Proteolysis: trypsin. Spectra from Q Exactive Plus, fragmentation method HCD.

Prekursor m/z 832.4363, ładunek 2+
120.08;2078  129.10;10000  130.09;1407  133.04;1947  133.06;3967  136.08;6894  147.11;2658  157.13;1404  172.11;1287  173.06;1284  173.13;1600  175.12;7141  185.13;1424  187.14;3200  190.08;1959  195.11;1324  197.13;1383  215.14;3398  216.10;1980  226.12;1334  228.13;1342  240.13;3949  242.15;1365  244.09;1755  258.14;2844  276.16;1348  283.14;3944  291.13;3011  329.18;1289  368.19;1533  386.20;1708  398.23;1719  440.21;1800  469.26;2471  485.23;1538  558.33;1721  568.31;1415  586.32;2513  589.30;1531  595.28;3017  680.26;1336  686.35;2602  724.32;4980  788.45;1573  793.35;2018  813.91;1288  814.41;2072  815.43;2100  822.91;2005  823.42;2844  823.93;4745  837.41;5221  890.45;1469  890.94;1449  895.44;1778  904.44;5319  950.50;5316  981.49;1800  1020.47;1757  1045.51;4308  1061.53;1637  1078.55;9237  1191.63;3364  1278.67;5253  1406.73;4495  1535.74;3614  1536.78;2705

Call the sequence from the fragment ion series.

A neutral mass of 1662.858 Da follows from the precursor at m/z 832.4363 with charge 2+.

The y series goes from the C-terminus, and its starting value is water plus a proton (19.018):
y1 175.12: +156.10 = R
y 595.28: +420.16 = a gap that this step does not resolve
y 724.32: +129.04 = E
y 837.41: +113.09 = L/I
y 950.50: +113.09 = L/I
y 1078.55: +128.05 = Q
y 1191.63: +113.08 = L/I
y 1278.67: +87.04 = S
y 1406.73: +128.06 = Q
Gap between the last y ion and the whole peptide (MH+): 257.14 = possibly A + W, or E + K, or R + T (order not shown)

The b ions, taken from the N-terminus, build up from a proton (1.007):
b2 258.14: +257.13 = possibly A + W, or E + K, or R + T (order not shown)
b3 386.20: +128.06 = Q
b5 586.32: +200.12 = possibly L/I + S, or T + V (order not shown)

Together the steps give <gap 257.13>QSLQLLE<gap 420.16>R, with each open stretch written as its mass. L is written for L/I.

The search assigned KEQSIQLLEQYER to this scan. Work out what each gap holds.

- KE: calculated 257.138, observed 257.13
- QYE: calculated 420.164, observed 420.16
Peptide mass: 1662.858 Da (calculated).

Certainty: 99%
Fragment assignments: imm. Y 136.08, y1 175.12, int. QS 216.10, b2-18 240.13, int. IQ 242.15, b2 258.14, int. QSI 329.18, b3-18 368.19, b3 386.20, a5 558.33, b5-18 568.31, b5 586.32, y4 595.28, y5 724.32, p-18^2+ 823.42, p-17^2+ 823.93, y6 837.41, y7 950.50, y8-17 1061.53, y8 1078.55, y9 1191.63, y10 1278.67, y11 1406.73